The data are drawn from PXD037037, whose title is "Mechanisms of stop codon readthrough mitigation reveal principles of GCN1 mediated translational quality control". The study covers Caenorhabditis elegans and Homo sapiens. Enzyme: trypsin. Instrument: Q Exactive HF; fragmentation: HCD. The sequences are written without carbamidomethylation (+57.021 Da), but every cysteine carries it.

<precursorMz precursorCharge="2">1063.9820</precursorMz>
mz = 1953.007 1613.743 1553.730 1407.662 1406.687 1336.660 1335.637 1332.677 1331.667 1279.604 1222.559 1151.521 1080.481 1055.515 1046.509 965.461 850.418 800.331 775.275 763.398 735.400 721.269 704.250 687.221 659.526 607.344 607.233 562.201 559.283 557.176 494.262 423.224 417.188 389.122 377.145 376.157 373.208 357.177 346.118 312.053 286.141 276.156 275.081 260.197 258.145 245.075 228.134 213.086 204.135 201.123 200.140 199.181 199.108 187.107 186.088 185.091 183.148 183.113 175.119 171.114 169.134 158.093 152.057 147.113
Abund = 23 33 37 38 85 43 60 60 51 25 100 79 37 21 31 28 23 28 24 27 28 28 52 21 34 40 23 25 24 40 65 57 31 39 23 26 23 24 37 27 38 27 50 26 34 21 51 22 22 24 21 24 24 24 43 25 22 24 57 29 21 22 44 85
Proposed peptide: NACNNFALAADDDQLAFEK [99%]
Modifications: only the fixed ones | Chemical formula: C90H135N25O33S | Calculated mass: 2125.9375 Da | Precursor mass error: +5.6 ppm | Share of listed intensity explained: 50% | From protein: Chondroitin sulfate synthase mig-22 (mig-22, P45895) | Position in protein: 243-261 | Organism: Caenorhabditis elegans | Precursor neutral mass: 2125.949 Da
Fragment assignments:
| m/z | ion |
|---|---|
| 147.113 | y1 |
| 158.093 | a2 |
| 186.088 | b2 |
| 258.145 | y2-H2O |
| 275.081 | int(CN) |
| 276.156 | y2 |
| 346.118 | b3 |
| 357.177 | int(DQL) |
| 389.122 | int(CNN) |
| 423.224 | y3 |
| 494.262 | y4 |
| 557.176 | b5-NH3 |
| 607.344 | y5 |
| 704.250 | b6-NH3 |
| 721.269 | b6 |
| 735.400 | y6 |
| 775.275 | b7-NH3 |
| 850.418 | y7 |
| 965.461 | y8 |
| 1080.481 | y9 |
| 1151.521 | y10 |
| 1222.559 | y11 |
| 1335.637 | y12 |
| 1406.687 | y13 |
| 1553.730 | y14 |